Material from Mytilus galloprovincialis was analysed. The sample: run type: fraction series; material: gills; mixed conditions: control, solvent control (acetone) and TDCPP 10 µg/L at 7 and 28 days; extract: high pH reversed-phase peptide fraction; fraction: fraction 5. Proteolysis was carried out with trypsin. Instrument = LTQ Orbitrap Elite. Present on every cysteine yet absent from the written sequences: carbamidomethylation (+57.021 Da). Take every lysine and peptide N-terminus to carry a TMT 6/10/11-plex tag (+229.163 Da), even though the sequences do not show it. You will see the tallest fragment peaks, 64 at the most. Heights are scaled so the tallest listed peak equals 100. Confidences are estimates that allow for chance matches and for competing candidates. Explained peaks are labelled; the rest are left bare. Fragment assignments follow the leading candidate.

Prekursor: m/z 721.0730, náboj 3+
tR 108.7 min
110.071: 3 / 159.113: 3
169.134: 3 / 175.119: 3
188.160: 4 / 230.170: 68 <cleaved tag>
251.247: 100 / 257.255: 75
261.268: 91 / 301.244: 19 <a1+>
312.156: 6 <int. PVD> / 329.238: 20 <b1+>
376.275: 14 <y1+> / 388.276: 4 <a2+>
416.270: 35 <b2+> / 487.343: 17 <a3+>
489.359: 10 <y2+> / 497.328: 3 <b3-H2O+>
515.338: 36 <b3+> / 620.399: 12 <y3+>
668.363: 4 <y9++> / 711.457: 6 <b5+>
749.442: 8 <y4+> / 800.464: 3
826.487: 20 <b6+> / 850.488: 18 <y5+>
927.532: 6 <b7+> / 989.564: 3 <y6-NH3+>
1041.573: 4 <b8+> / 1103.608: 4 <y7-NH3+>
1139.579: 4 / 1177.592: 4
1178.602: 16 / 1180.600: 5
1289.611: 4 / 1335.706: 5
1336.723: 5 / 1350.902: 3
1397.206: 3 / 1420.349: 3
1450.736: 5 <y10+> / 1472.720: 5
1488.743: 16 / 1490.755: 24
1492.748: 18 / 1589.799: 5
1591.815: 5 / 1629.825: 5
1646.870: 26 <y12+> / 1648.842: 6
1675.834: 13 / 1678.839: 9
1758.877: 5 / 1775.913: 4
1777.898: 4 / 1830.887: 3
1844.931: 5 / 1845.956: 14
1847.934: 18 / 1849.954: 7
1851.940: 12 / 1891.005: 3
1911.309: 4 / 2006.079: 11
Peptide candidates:
* VSVPVDTNNRTEMLK (99%)
Theoretical neutral mass: 2160.1978 Da; Mass error: -0.3 ppm; Bonds covered: 12 of 14; Protein: T-complex protein 1 subunit gamma (MGAL_10B045518, A0A8B6E7D7); Position in protein: 130-144; Species: Mytilus galloprovincialis